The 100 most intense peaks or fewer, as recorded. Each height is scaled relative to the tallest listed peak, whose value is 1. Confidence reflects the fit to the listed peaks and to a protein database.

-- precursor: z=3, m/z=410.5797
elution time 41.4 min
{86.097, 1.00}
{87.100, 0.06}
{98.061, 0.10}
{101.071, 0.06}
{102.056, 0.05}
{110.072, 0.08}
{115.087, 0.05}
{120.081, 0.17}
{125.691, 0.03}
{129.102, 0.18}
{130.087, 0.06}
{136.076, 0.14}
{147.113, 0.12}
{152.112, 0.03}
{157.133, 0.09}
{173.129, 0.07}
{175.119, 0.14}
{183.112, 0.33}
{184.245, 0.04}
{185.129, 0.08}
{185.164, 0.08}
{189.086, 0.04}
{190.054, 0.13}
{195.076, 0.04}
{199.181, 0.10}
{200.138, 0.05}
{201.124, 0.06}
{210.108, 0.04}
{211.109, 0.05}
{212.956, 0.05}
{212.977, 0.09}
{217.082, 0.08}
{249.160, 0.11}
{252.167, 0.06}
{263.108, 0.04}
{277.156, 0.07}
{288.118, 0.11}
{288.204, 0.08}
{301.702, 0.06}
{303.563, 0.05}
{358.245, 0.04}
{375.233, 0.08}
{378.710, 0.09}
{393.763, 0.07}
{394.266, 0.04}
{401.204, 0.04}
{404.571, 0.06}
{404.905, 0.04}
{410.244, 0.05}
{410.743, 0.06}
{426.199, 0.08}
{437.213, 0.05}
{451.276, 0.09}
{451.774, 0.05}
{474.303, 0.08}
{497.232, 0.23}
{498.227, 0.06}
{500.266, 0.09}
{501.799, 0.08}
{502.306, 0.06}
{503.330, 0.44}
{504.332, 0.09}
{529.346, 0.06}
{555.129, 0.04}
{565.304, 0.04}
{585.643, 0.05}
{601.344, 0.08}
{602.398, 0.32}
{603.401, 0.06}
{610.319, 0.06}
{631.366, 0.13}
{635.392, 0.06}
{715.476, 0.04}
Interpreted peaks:
147.113,y1
152.112,y2^2+
503.330,y4
252.167,y4^2+
602.398,y5
301.702,y5^2+
715.476,y6
358.245,y6^2+
393.763,y7^2+
451.276,y8^2+
501.799,y9^2+
129.102,y1-H2O
130.087,y1-NH3
211.109,b2-NH3
426.199,b4-H2O
497.232,b5-H2O
498.227,b5-NH3
610.319,b6-H2O
101.071,a1
200.138,a2
404.571,parent-H2O^3+
157.133,int. AL-CO
173.129,int. VT-CO
183.112,int. VT-H2O
185.129,int. AL
189.086,int. TD-CO
201.124,int. VT
217.082,int. TD
288.118,int. TDA
401.204,int. TDAL
86.097,immonium L/I
87.100,immonium L/I M+1
394.266,y7^2+ M+1
404.905,parent-H2O^3+ M+1
451.774,y8^2+ M+1
504.332,y4 M+1
603.401,y5 M+1
Candidate sequences:
1) QVTDALVSLRK | high
Chemical formula: C53H96N16O17
Precursor error: +2.7 ppm
Bond coverage: 8 of 10
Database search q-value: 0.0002
Protein match: Lambda-crystallin homolog (CRYL1, Q8SPX7)
Location: 44-54
Organism: Bos taurus
Measured neutral mass: 1228.717 Da
Order taken from the database: Q1-V2, S8-L9

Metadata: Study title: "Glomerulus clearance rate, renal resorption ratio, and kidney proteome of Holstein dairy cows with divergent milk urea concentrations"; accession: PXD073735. The sample under study is from Bos taurus. Proteins were proteolysed with trypsin. The spectra were recorded on Q Exactive HF.